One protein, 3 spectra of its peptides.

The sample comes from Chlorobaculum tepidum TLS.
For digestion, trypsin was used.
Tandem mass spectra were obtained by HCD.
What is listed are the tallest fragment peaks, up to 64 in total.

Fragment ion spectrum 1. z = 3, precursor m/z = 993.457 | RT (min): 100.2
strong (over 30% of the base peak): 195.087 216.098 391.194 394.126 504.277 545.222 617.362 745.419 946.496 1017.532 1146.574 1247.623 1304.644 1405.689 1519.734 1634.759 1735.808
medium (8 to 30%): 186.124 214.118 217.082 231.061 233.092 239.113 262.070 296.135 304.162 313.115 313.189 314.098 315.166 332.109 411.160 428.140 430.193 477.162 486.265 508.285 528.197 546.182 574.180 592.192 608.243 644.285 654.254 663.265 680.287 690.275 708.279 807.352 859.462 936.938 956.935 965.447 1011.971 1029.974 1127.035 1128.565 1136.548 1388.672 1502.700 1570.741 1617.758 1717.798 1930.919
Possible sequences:
1. YN(deam)DTNVVIEGHTDNTGTEASNQILSER (90%)
Fragment matches: 304.162 = y2; 391.194 = y3; 504.277 = y4; 617.362 = y5; 745.419 = y6; 859.462 = y7; 946.496 = y8; 1017.532 = y9; 1146.574 = y10; 1247.623 = y11; 1304.644 = y12; 1405.689 = y13; 1519.734 = y14; 1634.759 = y15; 1735.808 = y16; 936.938 = y17(2+); 965.447 = y18(2+); 1029.974 = y19(2+); 394.126 = b3; 708.279 = b6; 807.352 = b7; 486.265 = y4-H2O; 1128.565 = y10-H2O; 1388.672 = y13-NH3; 1502.700 = y14-NH3; 1717.798 = y16-H2O; 956.935 = y18-NH3(2+); 1127.035 = y21-H2O(2+); 262.070 = b2-NH3; 477.162 = b4-H2O; 592.192 = b5-NH3; 690.275 = b6-H2O; 680.287 = a6; 186.124 = int(NV-CO); 195.087 = int(GH); 214.118 = int(NV); 216.098 = int(TN); 217.082 = int(DT); 231.061 = int(N(deam)D); 239.113 = int(HT); 296.135 = int(GHT); 313.189 = int(NVV); 314.098 = int(N(deam)DT-H2O); 315.166 = int(TNV); 332.109 = int(N(deam)DT); 411.160 = int(GHTD); 430.193 = int(DTNV)

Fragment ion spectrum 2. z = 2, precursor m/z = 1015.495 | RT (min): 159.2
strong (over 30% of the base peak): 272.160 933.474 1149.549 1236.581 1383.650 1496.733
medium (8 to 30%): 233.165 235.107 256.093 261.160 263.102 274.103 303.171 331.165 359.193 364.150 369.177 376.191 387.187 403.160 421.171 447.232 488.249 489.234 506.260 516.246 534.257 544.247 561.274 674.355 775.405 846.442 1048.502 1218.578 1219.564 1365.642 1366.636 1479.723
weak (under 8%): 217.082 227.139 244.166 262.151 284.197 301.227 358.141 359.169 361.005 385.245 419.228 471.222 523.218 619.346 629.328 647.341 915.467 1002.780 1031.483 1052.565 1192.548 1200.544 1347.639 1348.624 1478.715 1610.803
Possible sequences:
1. FDTGLLFSTDSATLNANSR (99%)
Fragment matches: 262.151 = y2; 376.191 = y3; 447.232 = y4; 561.274 = y5; 674.355 = y6; 775.405 = y7; 846.442 = y8; 933.474 = y9; 1048.502 = y10; 1149.549 = y11; 1236.581 = y12; 1383.650 = y13; 1496.733 = y14; 263.102 = b2; 364.150 = b3; 421.171 = b4; 534.257 = b5; 647.341 = b6; 359.169 = y3-NH3; 544.247 = y5-NH3; 915.467 = y9-H2O; 1031.483 = y10-NH3; 1218.578 = y12-H2O; 1219.564 = y12-NH3; 1365.642 = y13-H2O; 1478.715 = y14-H2O; 403.160 = b4-H2O; 516.246 = b5-H2O; 629.328 = b6-H2O; 235.107 = a2; 506.260 = a5; 619.346 = a6; 217.082 = int(DT); 233.165 = int(LF-CO); 256.093 = int(DTG-H2O); 261.160 = int(LF); 272.160 = int(TGL); 274.103 = int(DTG); 284.197 = int(GLL); 385.245 = int(TGLL); 387.187 = int(DTGL); 1366.636 = y13-H2O iso1; 1479.723 = y14-H2O iso1

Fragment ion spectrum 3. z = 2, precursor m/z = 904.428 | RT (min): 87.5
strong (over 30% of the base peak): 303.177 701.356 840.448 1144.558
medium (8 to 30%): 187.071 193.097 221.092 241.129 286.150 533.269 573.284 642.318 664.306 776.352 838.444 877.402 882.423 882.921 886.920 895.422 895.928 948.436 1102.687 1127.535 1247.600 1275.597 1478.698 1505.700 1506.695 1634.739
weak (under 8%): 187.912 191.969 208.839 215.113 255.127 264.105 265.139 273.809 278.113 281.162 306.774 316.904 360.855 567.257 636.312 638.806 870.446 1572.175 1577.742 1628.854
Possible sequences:
1. GYGETRPVATNETEAGR (99%)
Fragment matches: 303.177 = y3; 533.269 = y5; 776.352 = y7; 877.402 = y8; 948.436 = y9; 1144.558 = y11; 701.356 = y13(2+); 221.092 = b2; 278.113 = b3; 664.306 = b6; 1275.597 = b12; 215.113 = y2-NH3; 286.150 = y3-NH3; 1127.535 = y11-NH3; 642.318 = y12-NH3(2+); 193.097 = a2; 636.312 = a6; 1247.600 = a12; 895.422 = parent-H2O(2+); 187.071 = int(GE); 895.928 = parent-H2O(2+) iso1

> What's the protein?
OmpA family protein (CT1353, Q8KCR0).

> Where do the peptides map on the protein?
FDTGLLFSTDSATLNANSR (108-126), YNDTNVVIEGHTDNTGTEASNQILSER (139-165), GYGETRPVATNETEAGR (188-204).

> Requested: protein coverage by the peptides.
63 of the 231 residues, or 27%.